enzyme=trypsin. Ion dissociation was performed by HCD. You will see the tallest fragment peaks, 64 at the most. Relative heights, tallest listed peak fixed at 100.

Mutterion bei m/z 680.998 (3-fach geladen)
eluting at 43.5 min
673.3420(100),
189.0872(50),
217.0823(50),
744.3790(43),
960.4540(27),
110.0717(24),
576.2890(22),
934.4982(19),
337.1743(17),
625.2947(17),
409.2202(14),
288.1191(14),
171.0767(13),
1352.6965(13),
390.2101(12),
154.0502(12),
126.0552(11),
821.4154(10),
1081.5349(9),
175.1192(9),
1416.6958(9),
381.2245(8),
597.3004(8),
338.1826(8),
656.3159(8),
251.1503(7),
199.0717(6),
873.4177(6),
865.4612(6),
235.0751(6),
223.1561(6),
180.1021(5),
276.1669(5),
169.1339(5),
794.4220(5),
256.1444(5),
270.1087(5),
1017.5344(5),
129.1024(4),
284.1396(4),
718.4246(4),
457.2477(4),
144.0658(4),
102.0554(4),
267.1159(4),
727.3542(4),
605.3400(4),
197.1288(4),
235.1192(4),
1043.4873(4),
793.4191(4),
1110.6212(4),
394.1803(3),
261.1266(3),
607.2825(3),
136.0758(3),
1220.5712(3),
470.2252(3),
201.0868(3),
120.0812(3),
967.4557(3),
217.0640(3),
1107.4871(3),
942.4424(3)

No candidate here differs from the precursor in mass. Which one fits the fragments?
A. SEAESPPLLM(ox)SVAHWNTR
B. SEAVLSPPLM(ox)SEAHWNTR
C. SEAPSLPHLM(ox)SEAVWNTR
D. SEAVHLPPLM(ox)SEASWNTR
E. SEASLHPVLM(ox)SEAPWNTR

The peptide is SEASLHPVLM(ox)SEAPWNTR (E). Matched b and y ions per candidate: 6 for A, 6 for B, 7 for C, 6 for D and 18 for E.

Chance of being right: 99%
Fragment matches: 102.0554 E immonium, 110.0717 H immonium, 169.1339 int. PV-CO, 175.1192 y1, 189.0872 a2, 197.1288 int. PV, 199.0717 b2-H2O, 201.0868 int. EA, 217.0640 int. M(ox)S-H2O, 217.0823 b2, 223.1561 int. LH-CO, 235.0751 int. M(ox)S, 235.1192 int. HP, 251.1503 int. LH, 256.1444 int. PW-CO, 261.1266 int. LM(ox), 270.1087 b3-H2O, 276.1669 y2, 284.1396 int. PW, 288.1191 b3, 337.1743 y5++, 338.1826 int. SLH, 390.2101 y3, 409.2202 int. ASLH, 457.2477 int. PVLM(ox), 470.2252 b5-H2O, 576.2890 y4, 597.3004 a6, 607.2825 b6-H2O, 625.2947 b6, 656.3159 y5-NH3, 673.3420 y5, 727.3542 y6-NH3, 744.3790 y6, 793.4191 a8, 821.4154 b8, 873.4177 y7, 934.4982 b9, 942.4424 y8-H2O, 960.4540 y8, 1017.5344 b10-CH4SO, 1043.4873 y9-CH4SO, 1081.5349 b10, 1107.4871 y9, 1220.5712 y10, 1352.6965 y12-CH4SO, 1416.6958 y12